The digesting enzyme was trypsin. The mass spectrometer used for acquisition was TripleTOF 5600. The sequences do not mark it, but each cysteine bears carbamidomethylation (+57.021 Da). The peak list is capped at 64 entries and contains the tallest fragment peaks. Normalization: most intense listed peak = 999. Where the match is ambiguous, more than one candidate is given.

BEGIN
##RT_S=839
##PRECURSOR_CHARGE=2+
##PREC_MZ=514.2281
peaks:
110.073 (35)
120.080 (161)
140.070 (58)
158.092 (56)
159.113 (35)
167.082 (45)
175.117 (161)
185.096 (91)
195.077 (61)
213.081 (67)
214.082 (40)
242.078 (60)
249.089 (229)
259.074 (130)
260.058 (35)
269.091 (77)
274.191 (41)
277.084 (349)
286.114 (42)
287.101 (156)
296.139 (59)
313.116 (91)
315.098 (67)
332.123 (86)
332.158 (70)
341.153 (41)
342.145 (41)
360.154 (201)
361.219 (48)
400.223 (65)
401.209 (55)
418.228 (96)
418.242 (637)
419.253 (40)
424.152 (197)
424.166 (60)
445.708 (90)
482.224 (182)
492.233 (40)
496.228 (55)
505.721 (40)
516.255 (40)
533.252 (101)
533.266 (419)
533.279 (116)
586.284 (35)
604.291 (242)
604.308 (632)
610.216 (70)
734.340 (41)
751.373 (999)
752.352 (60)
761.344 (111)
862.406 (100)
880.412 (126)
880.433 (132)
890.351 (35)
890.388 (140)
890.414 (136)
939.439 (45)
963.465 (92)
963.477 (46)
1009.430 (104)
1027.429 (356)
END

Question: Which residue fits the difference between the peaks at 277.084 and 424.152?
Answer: Measured gap 147.068 versus residue mass 147.068: a match to phenylalanine (F).

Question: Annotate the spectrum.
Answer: {"175.117": "y1", "274.191": "y2", "361.219": "y3", "418.242": "y4", "533.266": "y5", "604.308": "y6", "751.373": "y7", "880.412": "y8", "277.084": "b2", "424.152": "b3", "610.216": "b5", "158.092": "y1-NH3", "400.223": "y4-H2O", "401.209": "y4-NH3", "586.284": "y6-H2O", "734.340": "y7-NH3", "862.406": "y8-H2O", "259.074": "b2-H2O", "360.154": "b3-CH4SO", "249.089": "a2", "505.721": "parent-NH3++", "120.080": "immonium F"}

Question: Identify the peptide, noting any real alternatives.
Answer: M[Oxidation]EFADGSVR, near certain, 99%